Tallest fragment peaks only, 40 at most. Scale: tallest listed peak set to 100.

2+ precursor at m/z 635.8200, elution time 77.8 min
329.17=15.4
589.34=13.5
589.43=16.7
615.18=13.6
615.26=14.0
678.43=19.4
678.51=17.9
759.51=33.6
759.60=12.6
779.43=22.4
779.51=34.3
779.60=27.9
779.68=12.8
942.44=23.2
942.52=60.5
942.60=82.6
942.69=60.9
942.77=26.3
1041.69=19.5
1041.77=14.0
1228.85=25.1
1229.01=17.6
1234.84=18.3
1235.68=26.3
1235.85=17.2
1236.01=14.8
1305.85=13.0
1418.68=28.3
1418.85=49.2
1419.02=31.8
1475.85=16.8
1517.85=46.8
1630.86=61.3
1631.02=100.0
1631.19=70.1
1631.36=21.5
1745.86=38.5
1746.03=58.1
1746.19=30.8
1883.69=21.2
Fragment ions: {"329.17": "b3", "678.43": "y5", "779.51": "y6", "942.60": "y7", "1041.69": "y8"}
Ranking:
  DNVYTFLVD(cam)K (outside chance, 35%)
  none of these (favoured, 65%)

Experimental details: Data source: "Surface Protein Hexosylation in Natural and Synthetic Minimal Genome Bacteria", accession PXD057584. The study covers Mycoplasmoides genitalium G37 and Mycoplasma mycoides subsp. capri str. GM12. Experimental condition: strain: JCVI-Syn3A; material: membrane-enriched cell fraction; genotype: synthetic minimal genome; medium: SP4 medium with 3 mg/mL maltose; time: stationary phase; extract: trypsin/Lys-C digest, C18 cleanup. The protease here was trypsin. The spectra were recorded on LTQ Orbitrap Velos Pro. Fragment masses are of low resolution, good to about 0.5 m/z.